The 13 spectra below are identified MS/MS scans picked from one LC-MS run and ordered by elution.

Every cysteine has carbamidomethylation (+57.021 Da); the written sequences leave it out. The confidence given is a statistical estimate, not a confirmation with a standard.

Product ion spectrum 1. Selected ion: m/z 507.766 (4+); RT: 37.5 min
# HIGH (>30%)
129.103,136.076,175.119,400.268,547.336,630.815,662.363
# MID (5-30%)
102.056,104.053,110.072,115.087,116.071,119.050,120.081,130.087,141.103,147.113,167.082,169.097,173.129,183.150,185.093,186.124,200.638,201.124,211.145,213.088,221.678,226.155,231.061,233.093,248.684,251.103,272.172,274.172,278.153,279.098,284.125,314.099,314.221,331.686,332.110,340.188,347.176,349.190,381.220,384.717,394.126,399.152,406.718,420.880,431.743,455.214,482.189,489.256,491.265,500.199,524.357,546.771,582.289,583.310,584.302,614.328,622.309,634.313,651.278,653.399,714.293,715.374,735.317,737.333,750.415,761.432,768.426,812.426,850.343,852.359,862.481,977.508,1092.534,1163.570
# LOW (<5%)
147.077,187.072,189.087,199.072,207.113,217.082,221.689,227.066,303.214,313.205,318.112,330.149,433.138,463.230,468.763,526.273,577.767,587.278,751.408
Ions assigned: 102.056 imm E; 120.081 imm F; 169.097 b2-NH3; 173.129 internal TV-CO; 175.119 y1; 183.150 internal PI-CO; 185.093 internal DP-CO; 186.124 b2; 187.072 internal AN[Deamidated]; 189.087 internal DT-CO; 199.072 internal DT-H2O; 200.638 y3++; 201.124 internal TV; 211.145 internal PI; 213.088 internal DP; 217.082 internal DT; 226.155 internal KP; 231.061 internal N[Deamidated]D; 274.172 y4++; 284.125 internal DPA; 303.214 y2; 314.099 internal N[Deamidated]DT-H2O; 314.221 b3; 331.686 y5++; 332.110 internal N[Deamidated]DT; 340.188 internal PIE; 381.220 y6++; 384.717 b7++; 399.152 internal DPAN[Deamidated]; 400.268 y3; 420.880 y11+++; 431.743 y7++; 455.214 internal PIED; 468.763 b9++; 489.256 y8++; 500.199 internal PAN[Deamidated]DT; 524.357 b5; 526.273 b10++; 546.771 y9++; 547.336 y4; 582.289 y10++; 622.309 y11-NH3++; 630.815 y11++; 634.313 b12++; 653.399 b6; 662.363 y5; 750.415 b7-H2O; 761.432 y6; 768.426 b7; 862.481 y7; 977.508 y8; 1092.534 y9; 1163.570 y10
Likeliest peptide: GKKPIEDPAN[Deamidated]DTVDFPKR
Conf.: almost certain
Modifications: deamidation on N10
Monoisotopic mass: 2027.0324 Da
Share of listed intensity explained: 56%
Protein match: Catenin delta-1 (CTNND1, O60716)
Protein's organism: Homo sapiens
Order not shown by the fragments: G1-K2, P4-I5

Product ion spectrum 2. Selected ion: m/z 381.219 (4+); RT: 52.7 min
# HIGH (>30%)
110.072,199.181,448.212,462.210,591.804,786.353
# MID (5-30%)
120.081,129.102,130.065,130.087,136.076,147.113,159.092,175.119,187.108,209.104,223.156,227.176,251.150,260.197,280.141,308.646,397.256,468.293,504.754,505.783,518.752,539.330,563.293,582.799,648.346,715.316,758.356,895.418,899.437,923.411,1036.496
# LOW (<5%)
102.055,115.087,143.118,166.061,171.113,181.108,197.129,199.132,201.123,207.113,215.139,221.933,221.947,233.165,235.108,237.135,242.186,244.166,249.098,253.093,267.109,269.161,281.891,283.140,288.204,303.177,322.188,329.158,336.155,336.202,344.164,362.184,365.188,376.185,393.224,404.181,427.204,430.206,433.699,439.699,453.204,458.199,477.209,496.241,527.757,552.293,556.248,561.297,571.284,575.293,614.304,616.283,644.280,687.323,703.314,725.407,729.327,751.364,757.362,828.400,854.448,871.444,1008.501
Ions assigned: 102.055 imm E; 110.072 imm H; 129.102 y1-H2O; 130.087 y1-NH3; 143.118 internal IG-CO; 147.113 y1; 159.092 imm W; 171.113 internal IG; 181.108 internal AH-CO; 199.132 y3++; 199.181 a2; 209.104 internal AH; 223.156 internal HI-CO; 227.176 b2; 242.186 y2-H2O; 251.150 internal HI; 260.197 y2; 280.141 internal AAH; 322.188 internal AHI; 329.158 internal GDR; 393.224 internal AAHI; 397.256 y3; 458.199 internal GDRE; 468.293 y4; 505.783 y8++; 539.330 y5; 563.293 y9++; 582.799 y10-H2O++; 591.804 y10++; 648.346 y11++; 725.407 y6; 854.448 y7
Likeliest peptide: IIIGDREWAAHIK
Conf.: almost certain
Modifications: none
Monoisotopic mass: 1520.8463 Da
Share of listed intensity explained: 52%
Protein match: tRNA dimethylallyltransferase (TRIT1, Q9H3H1)
Protein's organism: Homo sapiens
Order not shown by the fragments: none

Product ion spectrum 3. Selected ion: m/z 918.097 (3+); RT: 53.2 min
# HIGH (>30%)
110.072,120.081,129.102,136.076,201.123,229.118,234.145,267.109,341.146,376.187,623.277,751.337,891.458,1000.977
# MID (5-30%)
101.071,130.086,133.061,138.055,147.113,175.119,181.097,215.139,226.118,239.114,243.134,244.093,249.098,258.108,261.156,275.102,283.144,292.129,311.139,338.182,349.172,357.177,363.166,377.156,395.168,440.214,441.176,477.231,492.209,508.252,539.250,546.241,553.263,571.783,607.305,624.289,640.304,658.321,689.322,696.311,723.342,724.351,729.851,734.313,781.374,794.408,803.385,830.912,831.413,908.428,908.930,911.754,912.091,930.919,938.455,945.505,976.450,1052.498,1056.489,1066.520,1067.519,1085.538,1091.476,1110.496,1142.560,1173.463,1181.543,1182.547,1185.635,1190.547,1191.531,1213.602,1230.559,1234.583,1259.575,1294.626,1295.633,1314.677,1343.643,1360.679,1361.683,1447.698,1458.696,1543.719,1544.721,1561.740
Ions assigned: 101.071 imm Q; 110.072 imm H; 120.081 imm F; 129.102 y1-H2O; 130.086 y1-NH3; 147.113 y1; 201.123 internal ID-CO; 226.118 internal QP; 229.118 internal ID; 234.145 y2; 239.114 a2; 244.093 internal DQ; 249.098 b2-H2O; 258.108 internal EQ; 267.109 b2; 341.146 internal DQP; 349.172 y3; 357.177 internal QID; 363.166 internal SFAG; 377.156 b3-H2O; 395.168 b3; 440.214 internal PQDV; 477.231 y4; 508.252 b4; 546.241 b9++; 571.783 y11++; 607.305 y12++; 623.277 b5; 658.321 internal PGLFQD; 696.311 b12++; 723.342 a6; 724.351 y14++; 734.313 b6-NH3; 751.337 b6; 781.374 y15++; 794.408 y7; 830.912 y16++; 831.413 y16++ iso1; 891.458 y8; 911.754 p-H2O+++; 912.091 p-NH3+++; 930.919 b17++; 976.450 b8; 1000.977 y19++; 1056.489 y20-NH3++; 1067.519 y10-H2O; 1085.538 y10; 1091.476 b9; 1142.560 y11; 1190.547 b10; 1213.602 y12; 1234.583 y23-NH3++; 1259.575 b23++; 1343.643 y13-NH3; 1447.698 y14; 1543.719 y15-H2O; 1544.721 y15-NH3; 1561.740 y15
Likeliest peptide: HEQIDQPQDVNSFAGGHPGLFQDSK at M+1
Conf.: highly likely
Modifications: none
Monoisotopic mass: 2750.2685 Da
Share of listed intensity explained: 68%
Protein match: Aryl hydrocarbon receptor (AHR, P35869)
Protein's organism: Homo sapiens
Order not shown by the fragments: H1-E2, P7-Q8, G16-H17, G19-F21

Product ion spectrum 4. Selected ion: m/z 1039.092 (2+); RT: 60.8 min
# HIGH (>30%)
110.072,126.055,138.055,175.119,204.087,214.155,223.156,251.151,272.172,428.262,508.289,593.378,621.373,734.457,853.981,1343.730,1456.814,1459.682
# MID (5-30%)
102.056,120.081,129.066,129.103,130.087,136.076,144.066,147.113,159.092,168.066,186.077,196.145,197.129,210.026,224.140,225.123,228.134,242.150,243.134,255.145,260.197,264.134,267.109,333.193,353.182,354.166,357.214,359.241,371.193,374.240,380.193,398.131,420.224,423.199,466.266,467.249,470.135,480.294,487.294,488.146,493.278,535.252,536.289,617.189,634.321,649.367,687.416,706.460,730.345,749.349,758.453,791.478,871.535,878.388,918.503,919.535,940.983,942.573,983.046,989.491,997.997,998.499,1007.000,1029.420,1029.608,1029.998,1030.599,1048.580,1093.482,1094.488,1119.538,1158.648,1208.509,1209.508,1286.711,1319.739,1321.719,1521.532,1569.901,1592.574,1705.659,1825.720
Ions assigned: 102.056 imm E; 110.072 imm H; 175.119 y1; 228.134 internal VGA; 357.214 internal AIAT; 359.241 y3; 380.193 internal EHI; 480.294 a4; 493.278 internal EHII; 508.289 b4; 593.378 a5; 621.373 b5; 687.416 y7; 706.460 a6; 734.457 b6; 758.453 y8; 791.478 b7; 853.981 y17++; 871.535 y9; 918.503 y18++; 919.535 b8; 942.573 y10; 1029.608 y11; 1048.580 b9; 1158.648 y12; 1286.711 y13; 1319.739 b12; 1343.730 y14; 1456.814 y15; 1569.901 y16
Likeliest peptide: LKEHIIGQESAIATVGAAIR
Conf.: almost certain
Modifications: none
Monoisotopic mass: 2076.1691 Da
Share of listed intensity explained: 39%
Protein match: Mitochondrial disaggregase (CLPB, Q9H078)
Protein's organism: Homo sapiens
Order not shown by the fragments: L1-K2, T14-A17, A18-I19

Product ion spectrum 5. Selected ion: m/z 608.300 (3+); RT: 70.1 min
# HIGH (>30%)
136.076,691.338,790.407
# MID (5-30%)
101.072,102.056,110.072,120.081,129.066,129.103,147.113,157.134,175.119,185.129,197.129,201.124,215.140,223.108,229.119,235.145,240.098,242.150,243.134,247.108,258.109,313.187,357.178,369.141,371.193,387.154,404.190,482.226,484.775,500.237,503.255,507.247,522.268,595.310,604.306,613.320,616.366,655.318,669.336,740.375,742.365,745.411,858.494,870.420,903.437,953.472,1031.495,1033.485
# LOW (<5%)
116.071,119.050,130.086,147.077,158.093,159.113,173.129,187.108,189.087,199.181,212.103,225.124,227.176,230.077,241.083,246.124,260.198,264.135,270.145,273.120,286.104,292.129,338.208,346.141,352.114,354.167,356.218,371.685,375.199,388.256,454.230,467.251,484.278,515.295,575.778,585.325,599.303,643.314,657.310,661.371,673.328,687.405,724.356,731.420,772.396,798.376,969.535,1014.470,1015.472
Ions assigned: 101.072 imm Q; 102.056 a1; 136.076 imm Y; 158.093 y1-NH3; 159.113 internal VS-CO; 173.129 internal TV-CO; 175.119 y1; 187.108 internal VS; 189.087 internal ST; 199.181 internal LL-CO; 201.124 internal TV; 215.140 internal EL-CO; 225.124 internal EL-H2O; 227.176 internal LL; 230.077 internal ND; 240.098 b2-H2O; 241.083 b2-NH3; 243.134 internal EL; 258.109 b2; 264.135 internal QY-CO; 273.120 y2-NH3; 292.129 internal QY; 338.208 internal ELL-H2O; 356.218 internal ELL; 369.141 b3-H2O; 371.193 internal QEL; 387.154 b3; 404.190 y3; 482.226 b4-H2O; 484.278 internal QELL; 500.237 b4; 503.255 y4; 585.325 a5; 595.310 b5-H2O; 604.306 y5; 613.320 b5; 673.328 y6-H2O; 691.338 y6; 724.356 b6-H2O; 742.365 b6; 772.396 y7-H2O; 790.407 y7; 870.420 b7; 953.472 y8; 1015.472 b8-H2O; 1033.485 b8
Likeliest peptide: EQELLEQYVSTVNDR
Conf.: almost certain
Modifications: none
Monoisotopic mass: 1821.8745 Da
Share of listed intensity explained: 63%
Protein match: MICAL-like protein 2 (MICALL2, Q8IY33)
Protein's organism: Homo sapiens
Order not shown by the fragments: E1-Q2, N13-D14

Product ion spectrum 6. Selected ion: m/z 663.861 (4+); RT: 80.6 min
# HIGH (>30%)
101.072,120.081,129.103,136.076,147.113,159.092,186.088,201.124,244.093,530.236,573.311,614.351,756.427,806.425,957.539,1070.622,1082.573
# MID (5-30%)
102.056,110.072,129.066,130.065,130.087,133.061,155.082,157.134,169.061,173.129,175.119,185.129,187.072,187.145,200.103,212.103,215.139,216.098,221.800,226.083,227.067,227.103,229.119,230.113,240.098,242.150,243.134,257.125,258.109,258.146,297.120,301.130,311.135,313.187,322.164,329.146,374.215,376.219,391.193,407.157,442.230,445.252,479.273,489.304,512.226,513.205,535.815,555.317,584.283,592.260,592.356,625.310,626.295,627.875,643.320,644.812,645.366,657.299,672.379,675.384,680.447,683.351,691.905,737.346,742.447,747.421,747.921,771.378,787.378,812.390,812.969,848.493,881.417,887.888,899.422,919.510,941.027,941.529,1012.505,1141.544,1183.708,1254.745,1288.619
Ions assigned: 101.072 a1; 102.056 imm E; 129.103 y1-H2O; 130.087 y1-NH3; 147.113 y1; 159.092 imm W; 212.103 b2-H2O; 230.113 b2; 257.125 internal GQA; 258.146 y2-H2O; 311.135 internal EQA-H2O; 313.187 internal QAL; 329.146 internal EQA; 442.230 internal QALE; 479.273 y8++; 512.226 b4-H2O; 513.205 b4-NH3; 530.236 b4; 535.815 y9++; 592.356 y10++; 614.351 y5; 625.310 b5-H2O; 626.295 b5-NH3; 627.875 y11++; 643.320 b5; 691.905 y12++; 742.447 y6; 747.421 y13-H2O++; 747.921 y13-H2O++ iso1; 756.427 y13++; 771.378 b6; 812.969 y14++; 848.493 y15++; 941.027 y17++; 941.529 y17++ iso1; 957.539 y8; 1070.622 y9; 1183.708 y10; 1254.745 y11
Likeliest peptide: QTWNLQGQALEQAIISQKPQLEK at M+1
Conf.: highly likely
Modifications: none
Monoisotopic mass: 2650.4079 Da
Share of listed intensity explained: 41%
Protein match: Tyrosine-protein kinase SYK (SYK, P43405)
Protein's organism: Homo sapiens
Order not shown by the fragments: Q1-T2, W3-N4, G7-Q8, S16-Q17, P19-E22
Likely also present: DQYLMWLTQK, charge 2, m/z 663.33; its peaks: 244.093 b2; 376.219 y3; 407.157 b3; 489.304 y4; 675.384 y5; 806.425 y6; 919.510 y7; 1082.573 y8

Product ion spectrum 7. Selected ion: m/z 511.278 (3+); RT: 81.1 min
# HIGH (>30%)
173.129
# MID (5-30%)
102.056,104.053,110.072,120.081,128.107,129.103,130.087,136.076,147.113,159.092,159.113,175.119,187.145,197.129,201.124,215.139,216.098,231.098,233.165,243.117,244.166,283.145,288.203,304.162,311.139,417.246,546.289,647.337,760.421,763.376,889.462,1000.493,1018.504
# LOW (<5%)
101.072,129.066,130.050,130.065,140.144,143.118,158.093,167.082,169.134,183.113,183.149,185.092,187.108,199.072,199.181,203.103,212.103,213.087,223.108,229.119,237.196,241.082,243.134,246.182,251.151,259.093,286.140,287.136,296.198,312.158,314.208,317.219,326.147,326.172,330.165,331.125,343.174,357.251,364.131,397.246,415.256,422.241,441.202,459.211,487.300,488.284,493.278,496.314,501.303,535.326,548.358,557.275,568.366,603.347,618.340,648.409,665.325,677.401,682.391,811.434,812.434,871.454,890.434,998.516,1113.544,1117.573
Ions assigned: 102.056 imm E; 158.093 y1-NH3; 173.129 a2; 175.119 y1; 183.113 b2-H2O; 201.124 b2; 287.136 y2-NH3; 296.198 b3-H2O; 304.162 y2; 312.158 internal TVE-H2O; 314.208 b3; 330.165 internal TVE; 397.246 b4-H2O; 415.256 b4; 417.246 y3; 459.211 internal TVEE; 496.314 b5-H2O; 546.289 y4; 647.337 y5; 760.421 y6; 871.454 y7-H2O; 889.462 y7; 1000.493 y8-H2O; 1018.504 y8; 1117.573 y9
Likeliest peptide: SIITVEELTEIER
Conf.: almost certain
Modifications: none
Monoisotopic mass: 1530.8141 Da
Share of listed intensity explained: 43%
Protein match: F-actin-uncapping protein LRRC16A (CARMIL1, Q5VZK9)
Protein's organism: Homo sapiens
Order not shown by the fragments: S1-I2

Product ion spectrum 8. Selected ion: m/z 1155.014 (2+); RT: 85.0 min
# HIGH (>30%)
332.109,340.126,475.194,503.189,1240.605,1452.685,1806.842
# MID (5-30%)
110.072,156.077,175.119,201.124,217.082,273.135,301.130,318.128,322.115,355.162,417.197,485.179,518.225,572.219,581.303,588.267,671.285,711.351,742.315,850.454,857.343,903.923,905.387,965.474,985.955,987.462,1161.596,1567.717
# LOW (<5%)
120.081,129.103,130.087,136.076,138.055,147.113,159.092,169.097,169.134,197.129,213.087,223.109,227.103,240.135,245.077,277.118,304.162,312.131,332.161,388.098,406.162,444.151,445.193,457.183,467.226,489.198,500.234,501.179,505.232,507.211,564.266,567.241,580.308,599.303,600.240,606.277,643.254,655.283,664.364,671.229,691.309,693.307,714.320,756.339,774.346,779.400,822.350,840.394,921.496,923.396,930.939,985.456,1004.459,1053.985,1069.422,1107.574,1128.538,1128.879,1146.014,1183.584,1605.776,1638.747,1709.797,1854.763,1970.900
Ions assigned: 110.072 imm H; 120.081 imm F; 136.076 imm Y; 169.097 internal PA; 169.134 internal PV-CO; 175.119 y1; 197.129 internal PV; 213.087 internal DP; 240.135 internal PAA; 273.135 internal HY-CO; 277.118 internal FE; 301.130 internal HY; 304.162 y2; 312.131 a3; 322.115 b3-H2O; 332.161 internal YPA; 340.126 b3; 355.162 internal PAAD; 467.226 y3; 475.194 a4; 485.179 b4-H2O; 503.189 b4; 567.241 internal PAADPD; 580.308 y4; 600.240 b5; 671.285 b6; 711.351 y5; 714.320 a7; 742.315 b7; 840.394 y6; 857.343 b8; 903.923 y16++; 985.456 y17++; 985.955 y17++ iso1; 987.462 y7; 1053.985 y18++; 1069.422 b10; 1146.014 p-H2O++; 1183.584 y9; 1240.605 y10; 1452.685 y12; 1567.717 y13; 1638.747 y14; 1709.797 y15; 1806.842 y16
Likeliest peptide: SDHYPAADPDGPVFEMLYER
Conf.: almost certain
Modifications: none
Monoisotopic mass: 2308.0106 Da
Share of listed intensity explained: 68%
Protein match: Intermembrane lipid transfer protein VPS13D (VPS13D, Q5THJ4)
Protein's organism: Homo sapiens
Order not shown by the fragments: S1-D2, P9-D10, P12-V13

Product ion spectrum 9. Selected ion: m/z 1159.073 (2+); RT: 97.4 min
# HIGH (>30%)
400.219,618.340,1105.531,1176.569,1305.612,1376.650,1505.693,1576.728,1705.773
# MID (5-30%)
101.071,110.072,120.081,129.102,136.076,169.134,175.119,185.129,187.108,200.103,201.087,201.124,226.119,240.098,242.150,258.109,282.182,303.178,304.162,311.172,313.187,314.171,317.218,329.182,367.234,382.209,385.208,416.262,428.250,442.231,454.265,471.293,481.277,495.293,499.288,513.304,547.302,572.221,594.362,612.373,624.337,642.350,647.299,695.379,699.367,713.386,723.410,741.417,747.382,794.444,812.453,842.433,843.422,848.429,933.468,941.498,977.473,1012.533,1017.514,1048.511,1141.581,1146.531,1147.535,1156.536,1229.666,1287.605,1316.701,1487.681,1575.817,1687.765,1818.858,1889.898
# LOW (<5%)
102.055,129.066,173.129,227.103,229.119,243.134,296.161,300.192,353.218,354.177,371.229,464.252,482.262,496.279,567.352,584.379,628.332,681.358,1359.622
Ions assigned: 101.071 imm Q; 102.055 imm E; 129.066 internal AG; 173.129 internal SL-CO; 175.119 y1; 185.129 internal AL; 187.108 b2; 200.103 internal QA; 201.087 internal EA; 201.124 internal SL; 240.098 internal EAG-H2O; 242.150 internal LQ; 243.134 internal LE; 258.109 internal EAG; 282.182 b3-H2O; 296.161 internal ALE-H2O; 300.192 b3; 303.178 y2; 311.172 internal SLQ-H2O; 313.187 internal LQA; 314.171 internal ALE; 329.182 internal SLQ; 385.208 internal ALEA; 400.219 internal SLQA; 416.262 y3; 428.250 b4; 442.231 internal QALE; 471.293 a5; 481.277 b5-H2O; 482.262 b5-NH3; 499.288 b5; 547.302 y4; 584.379 a6; 594.362 b6-H2O; 612.373 b6; 618.340 y5; 723.410 b7-H2O; 741.417 b7; 747.382 y6; 794.444 b8-H2O; 812.453 b8; 848.429 y7; 941.498 b9; 977.473 y8; 1012.533 b10; 1048.511 y9; 1105.531 y10; 1141.581 b11; 1176.569 y11; 1287.605 y12-H2O; 1305.612 y12; 1359.622 y13-NH3; 1376.650 y13; 1487.681 y14-H2O; 1505.693 y14; 1576.728 y15; 1687.765 y16-H2O; 1705.773 y16; 1818.858 y17; 1889.898 y18
Likeliest peptide: VSLQALEAEAEAGAETEAMLQR
Conf.: almost certain
Modifications: none
Monoisotopic mass: 2316.1267 Da
Share of listed intensity explained: 77%
Protein match: NHS-like protein 3 (NHSL3, Q9P206)
Protein's organism: Homo sapiens
Order not shown by the fragments: V1-S2

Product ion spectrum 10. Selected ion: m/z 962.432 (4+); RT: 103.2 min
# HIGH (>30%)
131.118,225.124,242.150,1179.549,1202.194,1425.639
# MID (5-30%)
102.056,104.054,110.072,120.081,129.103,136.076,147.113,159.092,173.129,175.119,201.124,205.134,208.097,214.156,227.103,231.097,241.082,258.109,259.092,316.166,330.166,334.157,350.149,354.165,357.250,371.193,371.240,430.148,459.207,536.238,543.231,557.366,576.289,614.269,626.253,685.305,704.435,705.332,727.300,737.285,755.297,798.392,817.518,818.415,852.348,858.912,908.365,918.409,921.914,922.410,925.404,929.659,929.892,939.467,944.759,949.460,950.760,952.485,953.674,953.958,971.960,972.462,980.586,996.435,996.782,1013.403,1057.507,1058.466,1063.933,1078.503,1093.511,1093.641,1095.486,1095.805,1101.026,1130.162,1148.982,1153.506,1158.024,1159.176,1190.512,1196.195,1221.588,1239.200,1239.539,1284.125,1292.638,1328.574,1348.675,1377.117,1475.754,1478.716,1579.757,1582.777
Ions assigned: 102.056 imm E; 104.054 imm M; 110.072 imm H; 159.092 imm W; 175.119 y1; 214.156 a2; 225.124 b2-NH3; 227.103 internal PE; 231.097 internal TE; 242.150 b2; 258.109 internal QE; 354.165 b3-NH3; 371.193 b3; 536.238 internal PPPED; 576.289 y4; 705.332 y5; 818.415 y6; 858.912 y13++; 918.409 y23+++; 949.460 y7; 950.760 y24+++; 971.960 y15++; 972.462 y15++ iso1; 996.435 b9; 1058.466 y27+++; 1078.503 y8; 1130.162 y29+++; 1158.024 y19++; 1159.176 y30+++; 1179.549 y9; 1202.194 y31+++; 1292.638 y10; 1328.574 y22++; 1377.117 y23++; 1425.639 y24++; 1478.716 y11; 1579.757 y12
Likeliest peptide: LQESSQGEHPPPEDEGGEPEHTWLTEMLENWTR at M+1
Conf.: highly likely
Modifications: none
Monoisotopic mass: 3844.6911 Da
Share of listed intensity explained: 50%
Protein match: Cytosolic phospholipase A2 gamma (PLA2G4C, Q9UP65)
Protein's organism: Homo sapiens
Order not shown by the fragments: L1-Q2, S5-Q6, G7-H9, P12-D14, E15-E18, P19-E20, N30-T32

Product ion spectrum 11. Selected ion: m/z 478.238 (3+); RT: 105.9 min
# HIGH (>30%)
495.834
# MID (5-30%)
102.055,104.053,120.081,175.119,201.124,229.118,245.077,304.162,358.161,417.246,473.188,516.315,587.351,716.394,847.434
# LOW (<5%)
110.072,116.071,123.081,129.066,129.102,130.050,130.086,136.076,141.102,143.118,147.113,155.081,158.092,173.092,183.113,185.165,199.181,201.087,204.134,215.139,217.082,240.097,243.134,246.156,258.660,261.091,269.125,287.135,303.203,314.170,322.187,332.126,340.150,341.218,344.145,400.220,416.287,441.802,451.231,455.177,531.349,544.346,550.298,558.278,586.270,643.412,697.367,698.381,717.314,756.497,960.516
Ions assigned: 102.055 imm E; 104.053 imm M; 158.092 y1-NH3; 175.119 y1; 201.124 a2; 229.118 b2; 258.660 y4++; 287.135 y2-NH3; 304.162 y2; 332.126 internal MEA; 340.150 internal LDE-H2O; 344.145 b3; 358.161 internal LDE; 400.220 y3-NH3; 417.246 y3; 455.177 b4-H2O; 473.188 b4; 516.315 y4; 558.278 a5; 586.270 b5; 587.351 y5; 698.381 y6-H2O; 716.394 y6; 717.314 b6; 847.434 y7; 960.516 y8
Likeliest peptide: DLDELMEAVLER
Conf.: almost certain
Modifications: none
Monoisotopic mass: 1431.6915 Da
Share of listed intensity explained: 44%
Protein match: Epithelial sodium channel subunit beta (SCNN1B, P51168)
Protein's organism: Homo sapiens
Order not shown by the fragments: D1-L2

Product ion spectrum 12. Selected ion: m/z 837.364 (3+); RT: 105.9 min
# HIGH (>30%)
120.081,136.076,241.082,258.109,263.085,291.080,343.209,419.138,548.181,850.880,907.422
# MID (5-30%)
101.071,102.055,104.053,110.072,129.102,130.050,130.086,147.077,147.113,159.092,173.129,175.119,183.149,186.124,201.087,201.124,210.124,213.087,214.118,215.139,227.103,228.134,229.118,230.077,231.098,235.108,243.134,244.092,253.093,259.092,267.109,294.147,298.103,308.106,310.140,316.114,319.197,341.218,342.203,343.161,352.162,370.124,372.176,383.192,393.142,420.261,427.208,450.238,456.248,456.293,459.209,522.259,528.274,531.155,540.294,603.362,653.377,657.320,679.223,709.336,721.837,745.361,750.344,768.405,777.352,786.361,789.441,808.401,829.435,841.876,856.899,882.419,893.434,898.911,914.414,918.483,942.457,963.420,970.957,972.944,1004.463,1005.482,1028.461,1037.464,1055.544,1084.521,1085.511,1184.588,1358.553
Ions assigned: 101.071 imm Q; 102.055 imm E; 104.053 imm M; 110.072 imm H; 120.081 imm F; 159.092 imm W; 175.119 y1; 215.139 internal LE-CO; 231.098 internal EE-CO; 241.082 internal EE-H2O; 243.134 internal LE; 258.109 internal QE; 259.092 internal EE; 267.109 internal EH; 308.106 b2; 343.209 y3; 372.176 internal LEE; 419.138 b3-NH3; 456.293 y4; 528.274 y8++; 548.181 b4-NH3; 603.362 y5; 657.320 y10++; 679.223 b5-NH3; 721.837 y11++; 777.352 y12-H2O++; 786.361 y12++; 789.441 y6; 841.876 y13-H2O++; 850.880 y13++; 898.911 y14-NH3++; 907.422 y14++; 918.483 y7; 972.944 y15++; 1028.461 y16-H2O++; 1037.464 y16++; 1055.544 y8; 1184.588 y9
Likeliest peptide: CFQEMLEEEEEHEWFIPAR at M+1
Conf.: highly likely
Modifications: only the fixed ones
Monoisotopic mass: 2508.0726 Da
Share of listed intensity explained: 58%
Protein match: Polyadenylate-binding protein-interacting protein 2 (PAIP2, Q9BPZ3)
Protein's organism: Homo sapiens
Order not shown by the fragments: C1-F2, P17-A18

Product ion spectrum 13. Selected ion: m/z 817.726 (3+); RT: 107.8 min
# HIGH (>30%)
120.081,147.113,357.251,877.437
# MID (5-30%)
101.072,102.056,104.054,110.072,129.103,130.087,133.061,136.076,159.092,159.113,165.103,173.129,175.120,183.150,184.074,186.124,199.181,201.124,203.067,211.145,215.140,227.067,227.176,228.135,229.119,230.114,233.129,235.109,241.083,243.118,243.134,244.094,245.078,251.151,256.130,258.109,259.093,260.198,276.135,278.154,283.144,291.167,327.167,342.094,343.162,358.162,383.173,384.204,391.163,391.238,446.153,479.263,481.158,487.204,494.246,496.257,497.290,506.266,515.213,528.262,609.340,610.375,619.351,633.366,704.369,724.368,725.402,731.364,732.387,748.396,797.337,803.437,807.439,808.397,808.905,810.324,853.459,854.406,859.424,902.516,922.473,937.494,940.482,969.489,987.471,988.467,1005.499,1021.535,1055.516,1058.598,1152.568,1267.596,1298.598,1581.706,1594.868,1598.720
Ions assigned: 101.072 imm Q; 102.056 imm E; 104.054 imm M; 110.072 imm H; 120.081 imm F; 129.103 y1-H2O; 130.087 y1-NH3; 147.113 y1; 199.181 internal LL-CO; 201.124 internal LD-CO; 203.067 internal SD; 215.140 internal EL-CO; 227.176 internal LL; 229.119 internal LD; 230.114 internal QE-CO; 241.083 internal EE-H2O; 243.134 internal EL; 244.094 internal DQ; 251.151 internal HL; 258.109 internal QE; 259.093 internal EE; 276.135 internal FQ; 278.154 y2; 358.162 internal ELD; 384.204 b3; 391.163 internal QDF; 391.238 y3; 446.153 internal DQSD; 479.263 internal HLLD; 487.204 internal EELD; 494.246 y8-H2O++; 497.290 b4; 506.266 y4; 528.262 b9++; 610.375 b5; 619.351 y5; 725.402 b6; 731.364 y6-NH3; 748.396 y6; 853.459 b7; 859.424 y7-H2O; 877.437 y7; 922.473 b8-H2O; 940.482 b8; 987.471 y8-H2O; 988.467 y8-NH3; 1005.499 y8; 1055.516 b9; 1152.568 y9; 1267.596 y10; 1298.598 b11
Likeliest peptide: FVHLLDQSDQDFQEELDLMK at M+1
Conf.: highly likely
Modifications: none
Monoisotopic mass: 2449.1471 Da
Share of listed intensity explained: 63%
Protein match: Ras GTPase-activating-like protein IQGAP1 (IQGAP1, P46940)
Protein's organism: Homo sapiens
Order not shown by the fragments: F1-H3

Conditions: Species of origin: Homo sapiens. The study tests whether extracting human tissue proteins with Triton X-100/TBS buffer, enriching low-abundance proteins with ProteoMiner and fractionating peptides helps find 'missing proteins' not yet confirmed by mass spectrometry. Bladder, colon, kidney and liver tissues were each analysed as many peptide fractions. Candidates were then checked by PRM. Sample details: material: bladder tissue; method: LC-MS/MS, Q Exactive HF. Proteins were proteolysed with trypsin. Fragmentation type: HCD.